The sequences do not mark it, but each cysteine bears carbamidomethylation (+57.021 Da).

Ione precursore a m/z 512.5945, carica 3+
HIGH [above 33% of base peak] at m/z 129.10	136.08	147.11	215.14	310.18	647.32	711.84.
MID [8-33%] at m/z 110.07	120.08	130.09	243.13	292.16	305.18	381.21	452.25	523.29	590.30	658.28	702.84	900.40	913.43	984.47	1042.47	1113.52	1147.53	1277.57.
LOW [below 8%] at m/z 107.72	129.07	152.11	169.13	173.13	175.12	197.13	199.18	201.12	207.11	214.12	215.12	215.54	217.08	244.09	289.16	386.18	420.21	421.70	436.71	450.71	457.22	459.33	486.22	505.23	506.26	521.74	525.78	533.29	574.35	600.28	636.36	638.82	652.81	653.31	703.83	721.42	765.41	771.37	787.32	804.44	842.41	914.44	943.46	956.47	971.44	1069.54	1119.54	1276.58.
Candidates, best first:
1) LENEREELAAAYK, probability 99%
Elemental formula: C66H106N18O24 | Calculated mass: 1534.7627 Da | Error: -0.7 ppm | Matched intensity: 71% | Protein's organism: Nasonia vitripennis
Interpreted peaks: 647.32 y11++ | 215.14 a2 | 711.84 y12++ | 136.08 immonium Y | 129.10 y1-H2O | 147.11 y1 | 310.18 y2 | 243.13 b2 | 130.09 y1-NH3 | 702.84 y12-H2O++ | 523.29 y5 | 381.21 y3 | 452.25 y4 | 900.40 b7 | 590.30 y10++ | 292.16 y2-H2O | 636.36 y6 | 525.78 y9++ | 638.82 y11-NH3++ | 771.37 b6 | 450.71 b7++ | 244.09 EN internal | 765.41 y7 | 486.22 b4 | 214.12 AAA internal | 386.18 b6++ | 506.26 y5-NH3

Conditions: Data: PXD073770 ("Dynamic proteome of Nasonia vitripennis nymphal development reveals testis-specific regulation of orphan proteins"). Taxonomy: Nasonia vitripennis. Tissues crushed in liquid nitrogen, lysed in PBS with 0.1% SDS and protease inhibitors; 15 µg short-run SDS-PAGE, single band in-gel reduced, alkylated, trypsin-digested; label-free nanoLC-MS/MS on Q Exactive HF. Protein digestion was performed with trypsin. Recorded on Q Exactive HF.